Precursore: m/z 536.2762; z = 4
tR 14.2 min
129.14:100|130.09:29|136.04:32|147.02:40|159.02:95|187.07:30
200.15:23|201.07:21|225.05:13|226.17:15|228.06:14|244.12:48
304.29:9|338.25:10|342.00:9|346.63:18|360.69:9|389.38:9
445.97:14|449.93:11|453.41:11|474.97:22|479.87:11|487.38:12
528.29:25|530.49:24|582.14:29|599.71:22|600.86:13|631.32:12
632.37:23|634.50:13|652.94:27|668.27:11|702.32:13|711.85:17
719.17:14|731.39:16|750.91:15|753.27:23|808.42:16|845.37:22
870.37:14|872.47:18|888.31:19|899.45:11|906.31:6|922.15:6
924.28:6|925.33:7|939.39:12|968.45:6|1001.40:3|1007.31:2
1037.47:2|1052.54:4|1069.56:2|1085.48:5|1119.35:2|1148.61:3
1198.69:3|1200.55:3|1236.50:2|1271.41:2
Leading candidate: SVLVKDTQAMKEM(+15.99)HFHPK
Confidence in the match: 0.65
Competing matches: SVLVKDTQAM(+15.99)KEMHFHPK 0.30
The doubt is over which residue is modified.
Neutral mass: 2141.076 Da
Ion assignments, taking the likeliest candidate:
y1-H2O: 129.14
y1: 147.02
a2: 159.02
b2: 187.07
y2-H2O: 226.17
y2: 244.12
y4: 528.29
y14^3 or b15-H2O^3: 582.14
y16^3: 652.94
y12^2: 750.91
y14^2 or b15-H2O^2: 872.47
y15^2: 922.15
y7-NH3: 924.28
b9-NH3: 925.33
y8-NH3: 1052.54
y8: 1069.56
y9: 1200.55
y10: 1271.41

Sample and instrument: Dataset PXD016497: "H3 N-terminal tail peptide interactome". The sample was taken from Xenopus laevis. Experimental condition: material: egg extract; extract: biotinylated H3.3 N-terminal tail peptide pull-down, streptavidin beads. The sample was digested using trypsin. Tandem mass spectra were obtained on Orbitrap Fusion by means of HCD fragmentation. Low-resolution MS/MS; allow 0.5 m/z on fragment masses.